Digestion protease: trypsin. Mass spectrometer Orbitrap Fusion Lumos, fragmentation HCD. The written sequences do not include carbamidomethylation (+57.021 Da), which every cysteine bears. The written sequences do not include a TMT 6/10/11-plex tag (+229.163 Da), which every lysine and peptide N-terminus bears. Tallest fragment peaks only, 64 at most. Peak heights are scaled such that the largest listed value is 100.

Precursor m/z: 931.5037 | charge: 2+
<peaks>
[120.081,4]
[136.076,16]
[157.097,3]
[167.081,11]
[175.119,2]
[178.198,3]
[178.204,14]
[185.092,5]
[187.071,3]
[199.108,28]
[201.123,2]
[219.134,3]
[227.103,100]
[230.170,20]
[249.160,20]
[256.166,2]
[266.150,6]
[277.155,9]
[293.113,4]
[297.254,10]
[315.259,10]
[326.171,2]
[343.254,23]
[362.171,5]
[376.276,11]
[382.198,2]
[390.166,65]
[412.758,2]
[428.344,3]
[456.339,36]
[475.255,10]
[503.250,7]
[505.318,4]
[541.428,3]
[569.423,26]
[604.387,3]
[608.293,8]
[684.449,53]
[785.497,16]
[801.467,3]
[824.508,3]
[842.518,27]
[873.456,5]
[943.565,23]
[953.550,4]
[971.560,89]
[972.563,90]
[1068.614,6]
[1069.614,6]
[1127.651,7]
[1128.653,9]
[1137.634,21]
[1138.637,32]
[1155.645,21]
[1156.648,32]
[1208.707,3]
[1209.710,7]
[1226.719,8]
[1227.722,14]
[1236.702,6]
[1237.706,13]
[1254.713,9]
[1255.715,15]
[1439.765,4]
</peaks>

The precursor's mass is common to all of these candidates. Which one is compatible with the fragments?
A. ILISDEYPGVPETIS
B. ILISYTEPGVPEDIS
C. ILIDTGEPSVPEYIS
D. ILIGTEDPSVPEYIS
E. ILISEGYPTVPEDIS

Answer: C

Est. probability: 99%
Peak assignments:
219.134,y2
382.198,y3
608.293,y5
343.254,b1
456.339,b2
569.423,b3
684.449,b4
785.497,b5
842.518,b6
971.560,b7
1068.614,b8
1155.645,b9
1254.713,b10
201.123,y2-H2O
824.508,b6-H2O
953.550,b7-H2O
1137.634,b9-H2O
1236.702,b10-H2O
315.259,a1
428.344,a2
541.428,a3
943.565,a7
1127.651,a9
1226.719,a10
326.171,VPE internal
390.166,PEY internal
503.250,PEYI internal
136.076,imm Y
230.170,cleaved tag
972.563,b7 13C
1069.614,b8 13C
1128.653,a9 13C